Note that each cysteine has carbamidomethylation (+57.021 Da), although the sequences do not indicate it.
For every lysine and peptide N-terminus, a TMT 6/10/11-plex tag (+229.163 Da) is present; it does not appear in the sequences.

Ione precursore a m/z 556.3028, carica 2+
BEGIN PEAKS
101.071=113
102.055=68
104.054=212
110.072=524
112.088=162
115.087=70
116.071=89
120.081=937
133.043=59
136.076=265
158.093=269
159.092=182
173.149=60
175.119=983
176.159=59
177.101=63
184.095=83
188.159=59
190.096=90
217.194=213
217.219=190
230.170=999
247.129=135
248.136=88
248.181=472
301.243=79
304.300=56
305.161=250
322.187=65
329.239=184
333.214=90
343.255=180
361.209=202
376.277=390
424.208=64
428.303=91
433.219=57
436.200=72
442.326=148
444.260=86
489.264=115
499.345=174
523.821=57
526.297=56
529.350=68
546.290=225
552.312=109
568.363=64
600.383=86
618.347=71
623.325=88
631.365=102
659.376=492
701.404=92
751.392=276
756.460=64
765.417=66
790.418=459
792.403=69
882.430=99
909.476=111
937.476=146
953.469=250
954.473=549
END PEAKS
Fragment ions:
101.07 imm. Q
104.05 imm. M
112.09 imm. R-NH3
120.08 imm. F
158.09 y1-NH3
175.12 y1
230.17 cleaved tag
305.16 y2-NH3
322.19 y2
333.21 a1
361.21 b1
436.20 y3-NH3
489.26 b2
546.29 b3
623.33 y5
659.38 b4
751.39 y6
790.42 b5
937.48 b6
Proposed peptide: MQGLMFR
How sure: high
Modified residues: only the fixed ones; Mass error: +2.7 ppm; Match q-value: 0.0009; Measured neutral mass: 1110.591 Da

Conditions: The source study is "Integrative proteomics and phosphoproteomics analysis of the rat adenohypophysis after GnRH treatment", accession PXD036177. Sample source (organism): Rattus norvegicus. Sample conditions: material: adenohypophysis; multiplexed conditions: negative control and GnRH (gonadorelin) treated. Digestion enzyme: trypsin. Instrument and fragmentation method: Q Exactive HF, HCD.